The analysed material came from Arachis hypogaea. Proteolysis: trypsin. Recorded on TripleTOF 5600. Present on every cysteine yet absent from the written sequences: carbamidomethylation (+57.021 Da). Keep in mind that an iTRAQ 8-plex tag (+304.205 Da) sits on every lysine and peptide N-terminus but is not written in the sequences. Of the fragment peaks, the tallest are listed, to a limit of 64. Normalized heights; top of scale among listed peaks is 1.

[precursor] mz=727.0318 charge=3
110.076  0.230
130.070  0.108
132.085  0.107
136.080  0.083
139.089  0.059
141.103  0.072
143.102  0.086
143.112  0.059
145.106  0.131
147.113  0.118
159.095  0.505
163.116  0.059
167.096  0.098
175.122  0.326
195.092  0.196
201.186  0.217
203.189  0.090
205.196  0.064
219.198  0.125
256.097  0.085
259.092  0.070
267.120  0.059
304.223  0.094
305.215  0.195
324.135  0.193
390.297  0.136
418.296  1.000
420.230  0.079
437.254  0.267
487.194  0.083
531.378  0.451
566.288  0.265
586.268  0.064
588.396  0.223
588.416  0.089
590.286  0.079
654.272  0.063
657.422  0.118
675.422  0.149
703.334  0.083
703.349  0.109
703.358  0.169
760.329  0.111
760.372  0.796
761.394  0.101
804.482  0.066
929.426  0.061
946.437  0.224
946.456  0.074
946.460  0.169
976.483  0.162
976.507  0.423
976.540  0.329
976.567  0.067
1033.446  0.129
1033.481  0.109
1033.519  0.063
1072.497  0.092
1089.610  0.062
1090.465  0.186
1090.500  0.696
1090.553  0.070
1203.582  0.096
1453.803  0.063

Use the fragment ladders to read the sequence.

The precursor m/z of 727.0318 at charge 3+ translates to a neutral mass of 2178.074 Da.

y ions, from the C-terminus, starting at water plus a proton (19.018):
y1 175.122: +156.104 = R
y3 437.254: +262.132 = a gap that could be V + Y
y4 566.288: +129.034 = E
y5 703.349: +137.061 = H
y6 760.372: +57.023 = G
y7 946.456: +186.084 = W
y8 1033.481: +87.025 = S
y9 1090.500: +57.019 = G
y10 1203.582: +113.082 = L/I
Delta mass, final y ion to intact peptide (MH+): 975.50 = a stretch of undetermined residues

b series (read from the N-terminus; start 1.007, a proton):
b1 418.296: +417.289 = L/I with the terminal +304.21
b2 531.378: +113.082 = L/I
b3 588.396: +57.018 = G
b4 675.422: +87.026 = S
b5 804.482: +129.060 = E
b7 976.540: +172.058 = a gap that could be D + G
b8 1089.610: +113.070 = L/I

Together the steps give LLGSE[172.058]LGSWGHE[262.132]R, with each open stretch written as its mass. Leu and Ile weigh the same, so both are written L.

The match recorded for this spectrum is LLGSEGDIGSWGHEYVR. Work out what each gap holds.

172.058 = GD (calculated 172.048)
262.132 = YV (calculated 262.132)
The peptide's calculated mass is 2178.101 Da.

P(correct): 0.99
Fragment matches:
y(1) 175.122
y(3) 437.254
y(4) 566.288
y(5) 703.349
y(6) 760.372
y(7) 946.456
y(8) 1033.481
y(9) 1090.500
y(10) 1203.582
b(1) 418.296
b(2) 531.378
b(3) 588.396
b(4) 675.422
b(5) 804.482
b(7) 976.540
b(8) 1089.610
y(3)-NH3 420.230
y(7)-NH3 929.426
y(9)-H2O 1072.497
b(4)-H2O 657.422
a(1) 390.297
internal GHEY 487.194